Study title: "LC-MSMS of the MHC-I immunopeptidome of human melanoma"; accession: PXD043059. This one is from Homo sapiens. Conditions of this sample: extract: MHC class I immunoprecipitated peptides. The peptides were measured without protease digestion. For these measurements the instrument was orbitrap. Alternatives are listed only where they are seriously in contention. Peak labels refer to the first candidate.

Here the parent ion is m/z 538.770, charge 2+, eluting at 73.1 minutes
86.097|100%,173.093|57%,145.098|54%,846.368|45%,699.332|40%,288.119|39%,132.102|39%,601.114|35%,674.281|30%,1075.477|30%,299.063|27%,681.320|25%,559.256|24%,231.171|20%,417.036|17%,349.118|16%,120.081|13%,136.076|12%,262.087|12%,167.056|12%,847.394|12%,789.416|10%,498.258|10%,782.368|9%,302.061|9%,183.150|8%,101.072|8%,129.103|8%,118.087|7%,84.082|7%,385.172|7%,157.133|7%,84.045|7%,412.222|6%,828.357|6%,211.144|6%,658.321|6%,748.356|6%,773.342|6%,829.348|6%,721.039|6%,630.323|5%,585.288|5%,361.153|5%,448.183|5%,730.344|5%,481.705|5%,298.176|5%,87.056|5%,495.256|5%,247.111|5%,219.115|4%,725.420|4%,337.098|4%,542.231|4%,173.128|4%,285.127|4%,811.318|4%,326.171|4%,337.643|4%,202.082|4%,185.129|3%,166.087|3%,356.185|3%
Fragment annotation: 86.097 is imm. L/I, 87.056 is imm. N, 132.102 is y1, 145.098 is a2, 173.093 is b2, 183.150 is int. PL-CO, 202.082 is int. SN, 211.144 is int. PL, 219.115 is int. M[+15.9949]V-CO, 231.171 is y2, 247.111 is int. M[+15.9949]V, 262.087 is int. NM[+15.9949], 288.119 is b3, 298.176 is int. PLS, 326.171 is int. DPL, 349.118 is int. SNM[+15.9949], 361.153 is int. NM[+15.9949]V, 385.172 is b4, 412.222 is int. PLSN, 498.258 is b5, 559.256 is int. PLSNM[+15.9949], 585.288 is b6, 658.321 is int. PLSNM[+15.9949]V, 681.320 is b7-H2O, 699.332 is b7, 725.420 is y7-CH4SO, 782.368 is b8-CH4SO, 789.416 is y7, 828.357 is b8-H2O, 829.348 is b8-NH3, 846.368 is b8
Proposed peptides: {"TADPLSNM[+15.9949]VL": "very high, 99%"}
Formula: C45H77N11O17S; Monoisotopic mass: 1075.5220 Da; Intensity explained: 65%; Backbone bonds with an ion: 8 of 9; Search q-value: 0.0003; Source protein: NADH dehydrogenase [ubiquinone] iron-sulfur protein 4, mitochondrial (NDUFS4, O43181)